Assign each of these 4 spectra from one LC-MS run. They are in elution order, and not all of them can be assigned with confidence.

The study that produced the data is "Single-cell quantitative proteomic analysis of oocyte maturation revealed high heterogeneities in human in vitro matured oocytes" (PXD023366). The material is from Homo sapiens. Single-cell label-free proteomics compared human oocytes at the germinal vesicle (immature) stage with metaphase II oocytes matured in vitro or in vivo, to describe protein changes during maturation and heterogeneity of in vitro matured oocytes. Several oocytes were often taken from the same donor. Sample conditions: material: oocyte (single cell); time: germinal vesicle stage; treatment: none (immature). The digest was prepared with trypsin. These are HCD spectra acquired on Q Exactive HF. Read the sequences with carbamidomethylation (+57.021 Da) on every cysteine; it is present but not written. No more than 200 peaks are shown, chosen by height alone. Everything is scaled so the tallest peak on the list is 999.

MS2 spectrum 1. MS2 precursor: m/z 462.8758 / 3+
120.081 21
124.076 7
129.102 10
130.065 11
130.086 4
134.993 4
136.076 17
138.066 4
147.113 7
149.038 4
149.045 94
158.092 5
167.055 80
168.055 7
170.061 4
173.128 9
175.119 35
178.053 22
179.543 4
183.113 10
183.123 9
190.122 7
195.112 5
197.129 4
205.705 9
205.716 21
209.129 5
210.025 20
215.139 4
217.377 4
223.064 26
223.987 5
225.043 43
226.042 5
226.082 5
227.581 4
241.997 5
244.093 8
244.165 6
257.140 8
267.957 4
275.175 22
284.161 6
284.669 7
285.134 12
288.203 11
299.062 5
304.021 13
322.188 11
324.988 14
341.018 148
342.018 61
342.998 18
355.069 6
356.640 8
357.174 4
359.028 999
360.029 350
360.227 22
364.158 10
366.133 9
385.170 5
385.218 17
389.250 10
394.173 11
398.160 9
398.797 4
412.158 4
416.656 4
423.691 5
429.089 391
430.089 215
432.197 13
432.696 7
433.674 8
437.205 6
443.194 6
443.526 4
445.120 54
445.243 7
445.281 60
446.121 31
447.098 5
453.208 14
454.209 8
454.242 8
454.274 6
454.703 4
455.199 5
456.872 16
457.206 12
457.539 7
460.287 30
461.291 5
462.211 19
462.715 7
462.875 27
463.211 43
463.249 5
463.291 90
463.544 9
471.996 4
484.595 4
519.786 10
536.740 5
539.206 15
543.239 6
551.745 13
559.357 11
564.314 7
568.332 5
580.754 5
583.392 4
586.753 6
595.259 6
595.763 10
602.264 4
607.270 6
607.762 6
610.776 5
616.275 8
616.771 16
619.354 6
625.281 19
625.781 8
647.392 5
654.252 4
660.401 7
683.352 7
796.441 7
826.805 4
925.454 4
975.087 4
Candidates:
- HFSVEGQLEFR plus a calcium ion in place of two protons (+37.947 Da), site not determined [0.40]
Observed mass: 1385.606 Da
Identified fragments:
175.119: y1
322.188: y2
602.264: y4
394.173: y6²⁺
551.745: y9²⁺
625.281: y10²⁺
285.134: b2
158.092: y1-NH3
385.170: y6-H2O²⁺
543.239: y9-NH3²⁺
616.275: y10-H2O²⁺
616.771: y10-NH3²⁺
257.140: a2
456.872: prec-H2O³⁺
462.875: prec³⁺
120.081: imm(F)
457.206: prec-H2O³⁺ M+1
457.539: prec-H2O³⁺ M+2
463.211: prec³⁺ M+1
463.544: prec³⁺ M+2
625.781: y10²⁺ M+1

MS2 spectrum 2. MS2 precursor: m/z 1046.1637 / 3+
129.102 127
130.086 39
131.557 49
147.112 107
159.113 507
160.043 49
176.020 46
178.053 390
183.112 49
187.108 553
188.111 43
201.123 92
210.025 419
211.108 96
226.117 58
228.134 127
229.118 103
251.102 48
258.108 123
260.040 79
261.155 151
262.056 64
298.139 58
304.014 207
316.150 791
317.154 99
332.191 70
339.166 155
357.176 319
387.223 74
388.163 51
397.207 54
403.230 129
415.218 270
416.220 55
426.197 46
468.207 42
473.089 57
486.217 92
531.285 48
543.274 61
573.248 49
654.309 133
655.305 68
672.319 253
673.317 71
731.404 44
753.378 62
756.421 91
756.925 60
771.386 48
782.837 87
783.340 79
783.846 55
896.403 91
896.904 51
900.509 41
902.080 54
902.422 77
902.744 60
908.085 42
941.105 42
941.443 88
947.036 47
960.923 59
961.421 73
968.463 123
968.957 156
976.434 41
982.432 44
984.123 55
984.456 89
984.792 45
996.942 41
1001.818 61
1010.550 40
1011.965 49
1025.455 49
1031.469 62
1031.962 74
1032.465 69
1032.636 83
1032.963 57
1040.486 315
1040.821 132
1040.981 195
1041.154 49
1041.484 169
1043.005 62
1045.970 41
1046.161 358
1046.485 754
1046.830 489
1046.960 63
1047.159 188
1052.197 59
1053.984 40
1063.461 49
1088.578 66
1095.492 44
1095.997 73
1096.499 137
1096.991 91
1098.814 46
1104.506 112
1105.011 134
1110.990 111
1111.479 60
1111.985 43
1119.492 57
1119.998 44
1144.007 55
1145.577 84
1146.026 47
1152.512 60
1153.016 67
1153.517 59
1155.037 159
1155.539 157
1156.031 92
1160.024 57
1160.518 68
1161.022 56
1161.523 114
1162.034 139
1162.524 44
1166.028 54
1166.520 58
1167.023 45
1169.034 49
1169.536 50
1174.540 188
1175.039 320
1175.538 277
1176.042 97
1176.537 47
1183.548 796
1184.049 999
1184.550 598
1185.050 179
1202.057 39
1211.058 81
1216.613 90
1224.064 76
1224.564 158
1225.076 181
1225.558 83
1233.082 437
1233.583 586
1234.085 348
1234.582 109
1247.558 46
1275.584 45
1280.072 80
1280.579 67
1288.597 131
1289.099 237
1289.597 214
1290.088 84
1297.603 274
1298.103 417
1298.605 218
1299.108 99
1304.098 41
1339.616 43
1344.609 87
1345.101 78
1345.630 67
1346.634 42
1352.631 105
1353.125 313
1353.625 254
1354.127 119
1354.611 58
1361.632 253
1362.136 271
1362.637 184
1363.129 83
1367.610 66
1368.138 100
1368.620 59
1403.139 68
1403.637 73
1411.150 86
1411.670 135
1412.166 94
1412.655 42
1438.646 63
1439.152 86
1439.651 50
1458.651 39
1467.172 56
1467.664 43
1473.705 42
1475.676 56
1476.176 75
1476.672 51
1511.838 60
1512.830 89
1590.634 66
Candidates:
- SVEVQEVGTQGSPVEVQEAGTQQSLQAANK, carrying a calcium ion in place of two protons (+37.947 Da) at an undetermined site [0.90]
Observed mass: 3135.469 Da
Identified fragments:
147.112: y1
261.155: y2
332.191: y3
403.230: y4
531.285: y5
731.404: y7
968.463: y18²⁺
1011.965: y19²⁺
1040.486: y20²⁺
1104.506: y21²⁺
1155.037: y22²⁺
1183.548: y23²⁺
1233.082: y24²⁺
1297.603: y25²⁺
1361.632: y26²⁺
1475.676: y28²⁺
984.123: y28³⁺
187.108: b2
316.150: b3
415.218: b4
543.274: b5
672.319: b6
771.386: b7
129.102: y1-H2O
130.086: y1-NH3
1031.469: y20-H2O²⁺
1095.997: y21-NH3²⁺
1146.026: y22-H2O²⁺
1174.540: y23-H2O²⁺
1175.039: y23-NH3²⁺
1224.064: y24-H2O²⁺
1224.564: y24-NH3²⁺
1288.597: y25-H2O²⁺
1289.099: y25-NH3²⁺
1352.631: y26-H2O²⁺
1353.125: y26-NH3²⁺
1467.172: y28-NH3²⁺
298.139: b3-H2O
397.207: b4-H2O
654.309: b6-H2O
753.378: b7-H2O
159.113: a2
387.223: a4
1046.161: prec³⁺
183.112: int(SL-H2O)
201.123: int(SL)
211.108: int(VE-H2O)
228.134: int(VQ)
229.118: int(VE)
258.108: int(QE)
339.166: int(EVQ-H2O)
357.176: int(EVQ)
486.217: int(EVQE)
188.111: b2 M+1
317.154: b3 M+1
416.220: b4 M+1
673.317: b6 M+1
968.957: y18²⁺ M+1
984.456: y28³⁺ M+1
984.792: y28³⁺ M+2
1031.962: y20-H2O²⁺ M+1
1032.465: y20-H2O²⁺ M+2
1032.963: y20-H2O²⁺ M+3
1040.981: y20²⁺ M+1
1041.484: y20²⁺ M+2
1096.499: y21-NH3²⁺ M+1
1096.991: y21-NH3²⁺ M+2
1105.011: y21²⁺ M+1
1155.539: y22²⁺ M+1
1156.031: y22²⁺ M+2
1175.538: y23-NH3²⁺ M+1
1176.042: y23-NH3²⁺ M+2
1176.537: y23-NH3²⁺ M+3
1184.049: y23²⁺ M+1
1184.550: y23²⁺ M+2
1185.050: y23²⁺ M+3
1225.076: y24-NH3²⁺ M+1
1233.583: y24²⁺ M+1
1234.085: y24²⁺ M+2
1234.582: y24²⁺ M+3
1289.597: y25-NH3²⁺ M+1
1290.088: y25-NH3²⁺ M+2
1298.103: y25²⁺ M+1
1298.605: y25²⁺ M+2
1299.108: y25²⁺ M+3
1353.625: y26-NH3²⁺ M+1
1354.127: y26-NH3²⁺ M+2
1362.136: y26²⁺ M+1
1362.637: y26²⁺ M+2
1363.129: y26²⁺ M+3
1467.664: y28-NH3²⁺ M+1
1476.176: y28²⁺ M+1
1476.672: y28²⁺ M+2

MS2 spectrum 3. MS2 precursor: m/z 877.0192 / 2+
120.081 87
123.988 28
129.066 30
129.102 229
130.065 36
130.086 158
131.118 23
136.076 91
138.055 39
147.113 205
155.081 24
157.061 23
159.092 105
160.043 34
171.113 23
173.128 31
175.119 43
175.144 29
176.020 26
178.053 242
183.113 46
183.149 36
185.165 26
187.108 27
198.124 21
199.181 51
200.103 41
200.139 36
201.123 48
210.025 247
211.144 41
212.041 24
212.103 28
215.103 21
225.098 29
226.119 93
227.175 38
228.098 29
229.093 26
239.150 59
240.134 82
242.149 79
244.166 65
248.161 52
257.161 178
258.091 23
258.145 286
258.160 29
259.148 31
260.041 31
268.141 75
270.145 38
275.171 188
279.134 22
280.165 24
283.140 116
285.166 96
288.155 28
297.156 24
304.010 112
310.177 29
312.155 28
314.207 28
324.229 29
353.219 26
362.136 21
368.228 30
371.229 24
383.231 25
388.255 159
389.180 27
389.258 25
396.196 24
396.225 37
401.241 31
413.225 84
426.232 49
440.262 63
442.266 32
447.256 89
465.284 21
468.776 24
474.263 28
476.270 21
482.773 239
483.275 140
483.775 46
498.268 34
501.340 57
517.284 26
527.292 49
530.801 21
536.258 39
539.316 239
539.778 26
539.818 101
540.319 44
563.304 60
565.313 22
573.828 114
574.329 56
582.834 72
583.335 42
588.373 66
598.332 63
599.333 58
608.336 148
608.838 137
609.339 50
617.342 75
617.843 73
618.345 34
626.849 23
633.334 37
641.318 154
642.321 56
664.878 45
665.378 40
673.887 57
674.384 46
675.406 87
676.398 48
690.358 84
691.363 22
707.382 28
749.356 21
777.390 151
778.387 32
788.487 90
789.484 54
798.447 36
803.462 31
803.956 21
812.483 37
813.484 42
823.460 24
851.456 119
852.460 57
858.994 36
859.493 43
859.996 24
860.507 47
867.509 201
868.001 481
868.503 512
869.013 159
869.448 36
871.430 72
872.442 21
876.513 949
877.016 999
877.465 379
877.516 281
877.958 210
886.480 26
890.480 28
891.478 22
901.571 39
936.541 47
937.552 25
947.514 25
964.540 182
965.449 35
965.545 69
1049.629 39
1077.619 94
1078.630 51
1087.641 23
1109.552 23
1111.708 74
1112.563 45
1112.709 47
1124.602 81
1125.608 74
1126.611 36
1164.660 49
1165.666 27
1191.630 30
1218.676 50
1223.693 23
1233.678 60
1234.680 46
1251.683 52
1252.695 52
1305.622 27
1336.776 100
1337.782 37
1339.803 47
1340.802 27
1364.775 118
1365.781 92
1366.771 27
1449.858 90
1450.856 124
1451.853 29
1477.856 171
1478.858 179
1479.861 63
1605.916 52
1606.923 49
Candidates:
- QRQPMPIILSSLLQK isolated at M+1 [0.99]
Cleavages seen: 12 of 14
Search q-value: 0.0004
Observed mass: 1752.024 Da (M+1 peak)
Identified fragments:
147.113: y1
275.171: y2
388.255: y3
501.340: y4
588.373: y5
675.406: y6
788.487: y7
901.571: y8
1111.708: y10
1339.803: y12
812.483: y14²⁺
285.166: b2
413.225: b3
641.318: b5
851.456: b7
426.232: b7²⁺
964.540: b8
482.773: b8²⁺
1077.619: b9
539.316: b9²⁺
1164.660: b10
582.834: b10²⁺
1251.683: b11
1364.775: b12
1477.856: b13
1605.916: b14
803.462: b14²⁺
129.102: y1-H2O
130.086: y1-NH3
257.161: y2-H2O
258.145: y2-NH3
371.229: y3-NH3
1449.858: y13-H2O
268.141: b2-NH3
396.196: b3-NH3
947.514: b8-NH3
474.263: b8-NH3²⁺
530.801: b9-NH3²⁺
573.828: b10-H2O²⁺
1233.678: b11-H2O
617.342: b11-H2O²⁺
673.887: b12-H2O²⁺
823.460: a7
936.541: a8
1049.629: a9
1223.693: a11
1336.776: a12
867.509: prec-H2O²⁺
868.001: prec-NH3²⁺
876.513: prec²⁺
173.128: int(LS-CO)
183.113: int(LS-H2O)
183.149: int(PI-CO)
198.124: int(QP-CO)
199.181: int(II-CO)
201.123: int(LS)
211.144: int(PI)
226.119: int(QP)
227.175: int(II)
242.149: int(LQ)
270.145: int(LSS-H2O)
288.155: int(LSS)
314.207: int(ILS)
324.229: int(PII)
401.241: int(ILSS)
442.266: int(SLLQ)
259.148: y2-NH3 M+1
389.258: y3 M+1
483.275: b8²⁺ M+1
483.775: b8²⁺ M+2
539.818: b9²⁺ M+1
540.319: b9²⁺ M+2
574.329: b10-H2O²⁺ M+1
583.335: b10²⁺ M+1
617.843: b11-H2O²⁺ M+1
618.345: b11-H2O²⁺ M+2
642.321: b5 M+1
674.384: b12-H2O²⁺ M+1
789.484: y7 M+1
803.956: b14²⁺ M+1
852.460: b7 M+1
868.503: prec-NH3²⁺ M+1
877.016: prec²⁺ M+1
877.516: prec²⁺ M+2
937.552: a8 M+1
965.545: b8 M+1
1078.630: b9 M+1
1112.709: y10 M+1
1165.666: b10 M+1
1234.680: b11-H2O M+1
1252.695: b11 M+1
1337.782: a12 M+1
1340.802: y12 M+1
1365.781: b12 M+1
1450.856: y13-H2O M+1
1451.853: y13-H2O M+2
1478.858: b13 M+1
1479.861: b13 M+2
1606.923: b14 M+1

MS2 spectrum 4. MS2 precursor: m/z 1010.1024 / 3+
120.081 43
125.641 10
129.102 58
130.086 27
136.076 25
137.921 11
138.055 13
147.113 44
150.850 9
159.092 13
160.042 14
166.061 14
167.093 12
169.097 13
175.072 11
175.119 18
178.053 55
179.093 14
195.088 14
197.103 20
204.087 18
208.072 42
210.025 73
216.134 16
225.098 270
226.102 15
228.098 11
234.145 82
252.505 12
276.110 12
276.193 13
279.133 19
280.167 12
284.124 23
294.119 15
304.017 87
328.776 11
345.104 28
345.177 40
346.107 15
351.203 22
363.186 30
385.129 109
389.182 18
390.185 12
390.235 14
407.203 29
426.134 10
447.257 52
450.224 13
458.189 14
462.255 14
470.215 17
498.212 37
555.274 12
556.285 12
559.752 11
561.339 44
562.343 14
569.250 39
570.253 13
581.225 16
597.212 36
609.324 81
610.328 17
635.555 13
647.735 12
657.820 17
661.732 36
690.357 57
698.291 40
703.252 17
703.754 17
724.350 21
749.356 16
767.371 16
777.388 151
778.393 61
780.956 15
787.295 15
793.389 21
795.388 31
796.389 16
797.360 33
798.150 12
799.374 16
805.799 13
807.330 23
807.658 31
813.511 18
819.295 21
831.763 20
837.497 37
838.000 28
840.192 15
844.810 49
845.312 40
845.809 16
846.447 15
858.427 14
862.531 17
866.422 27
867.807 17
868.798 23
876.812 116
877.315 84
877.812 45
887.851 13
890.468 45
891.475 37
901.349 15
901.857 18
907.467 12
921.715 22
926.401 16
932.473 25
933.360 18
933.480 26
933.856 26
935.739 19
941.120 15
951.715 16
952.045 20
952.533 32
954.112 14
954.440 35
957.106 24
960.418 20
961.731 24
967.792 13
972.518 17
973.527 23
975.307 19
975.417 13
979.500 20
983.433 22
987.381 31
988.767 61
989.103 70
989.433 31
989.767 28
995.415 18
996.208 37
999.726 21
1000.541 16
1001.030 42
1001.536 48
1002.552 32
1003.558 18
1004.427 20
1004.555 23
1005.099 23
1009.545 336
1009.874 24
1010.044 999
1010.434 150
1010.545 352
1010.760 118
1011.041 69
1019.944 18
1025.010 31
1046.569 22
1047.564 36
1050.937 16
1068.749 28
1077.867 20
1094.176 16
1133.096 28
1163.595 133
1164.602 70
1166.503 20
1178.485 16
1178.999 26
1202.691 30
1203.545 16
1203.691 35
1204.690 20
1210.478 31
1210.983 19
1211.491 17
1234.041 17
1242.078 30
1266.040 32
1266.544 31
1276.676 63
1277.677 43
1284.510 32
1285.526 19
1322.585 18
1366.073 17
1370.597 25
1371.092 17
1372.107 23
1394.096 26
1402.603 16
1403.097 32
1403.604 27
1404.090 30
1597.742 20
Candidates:
- SHCIAEVENDEM[+15.9949]PADLPSLAADFVESK + a calcium ion in place of two protons (+37.947 Da) (site open) [0.90]
Observed mass: 3027.285 Da
Identified fragments:
147.113: y1
234.145: y2
363.186: y3
462.255: y4
609.324: y5
724.350: y6
795.388: y7
866.422: y8
979.500: y9
1163.595: y11
1276.676: y12
1597.742: y15
799.374: y15²⁺
1266.040: y23²⁺
1322.585: y24²⁺
1402.603: y25²⁺
225.098: b2
385.129: b3
498.212: b4
569.250: b5
698.291: b6
797.360: b7
926.401: b8
1284.510: b11
876.812: b15²⁺
933.360: b16²⁺
1210.478: b22²⁺
129.102: y1-H2O
130.086: y1-NH3
216.134: y2-H2O
345.177: y3-H2O
1234.041: y23-CH4SO²⁺
1370.597: y25-CH4SO²⁺
1394.096: y25-NH3²⁺
867.807: b15-H2O²⁺
197.103: a2
470.215: a4
988.767: prec-CH4SO³⁺
1004.427: prec-NH3³⁺
169.097: int(PA)
458.189: int(VEND)
555.274: int(PSLAAD)
120.081: imm(F)
226.102: b2 M+1
570.253: b5 M+1
610.328: y5 M+1
796.389: y7 M+1
877.315: b15²⁺ M+1
877.812: b15²⁺ M+2
933.856: b16²⁺ M+1
989.103: prec-CH4SO³⁺ M+1
989.433: prec-CH4SO³⁺ M+2
989.767: prec-CH4SO³⁺ M+3
1164.602: y11 M+1
1210.983: b22²⁺ M+1
1211.491: b22²⁺ M+2
1266.544: y23²⁺ M+1
1277.677: y12 M+1
1371.092: y25-CH4SO²⁺ M+1
1403.097: y25²⁺ M+1
1403.604: y25²⁺ M+2